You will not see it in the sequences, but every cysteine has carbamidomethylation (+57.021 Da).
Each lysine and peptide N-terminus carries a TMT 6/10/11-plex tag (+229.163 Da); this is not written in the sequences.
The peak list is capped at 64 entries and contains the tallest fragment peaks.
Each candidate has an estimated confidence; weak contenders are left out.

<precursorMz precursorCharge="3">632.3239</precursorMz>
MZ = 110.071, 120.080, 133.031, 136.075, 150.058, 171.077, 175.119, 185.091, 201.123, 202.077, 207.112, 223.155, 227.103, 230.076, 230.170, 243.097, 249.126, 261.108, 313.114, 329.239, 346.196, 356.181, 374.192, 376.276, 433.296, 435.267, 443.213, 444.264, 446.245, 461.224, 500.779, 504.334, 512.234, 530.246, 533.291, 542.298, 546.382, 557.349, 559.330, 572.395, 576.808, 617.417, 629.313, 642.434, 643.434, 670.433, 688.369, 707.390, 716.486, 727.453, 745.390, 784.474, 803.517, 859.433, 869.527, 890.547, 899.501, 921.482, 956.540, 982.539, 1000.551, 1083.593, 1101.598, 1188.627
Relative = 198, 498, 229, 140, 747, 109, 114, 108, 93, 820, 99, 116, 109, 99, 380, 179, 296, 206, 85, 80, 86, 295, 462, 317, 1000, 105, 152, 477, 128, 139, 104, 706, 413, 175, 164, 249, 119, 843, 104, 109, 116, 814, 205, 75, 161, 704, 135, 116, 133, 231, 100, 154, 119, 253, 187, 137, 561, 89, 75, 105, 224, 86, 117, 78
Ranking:
#1 VDLIGGDTTSSNSGLVM - 99%
Modified residues: only the fixed ones; Chemical formula: C76[13C]4H136N19[15N]O30S; Precursor mass error: -3.0 ppm; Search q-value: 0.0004; Observed mass: 1893.950 Da; Residues whose order the peaks leave open: S11-L15
Peak annotations: {"y1": 150.06, "y2": 249.13, "b1": 329.24, "b2": 444.26, "b3": 557.35, "b4": 670.43, "b5": 727.45, "b6": 784.47, "b7": 899.50, "b8": 1000.55, "b9": 1101.60, "b10": 1188.63, "b8-H2O": 982.54, "b9-H2O": 1083.59, "a4": 642.43, "int. GGD": 230.08, "tag ion": 230.17}

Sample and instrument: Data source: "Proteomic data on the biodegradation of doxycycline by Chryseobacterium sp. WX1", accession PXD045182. Derived from Chryseobacterium sp. P567. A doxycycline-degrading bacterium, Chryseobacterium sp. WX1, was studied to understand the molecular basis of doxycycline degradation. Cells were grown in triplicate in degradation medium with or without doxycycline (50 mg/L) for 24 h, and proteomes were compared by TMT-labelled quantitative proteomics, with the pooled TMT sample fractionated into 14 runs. Sample conditions: strain: WX1; material: cells; time: 24 h; medium: doxycycline degradation medium. The proteins had been digested by trypsin. MS instrument: Orbitrap Exploris 480 | fragmentation: HCD.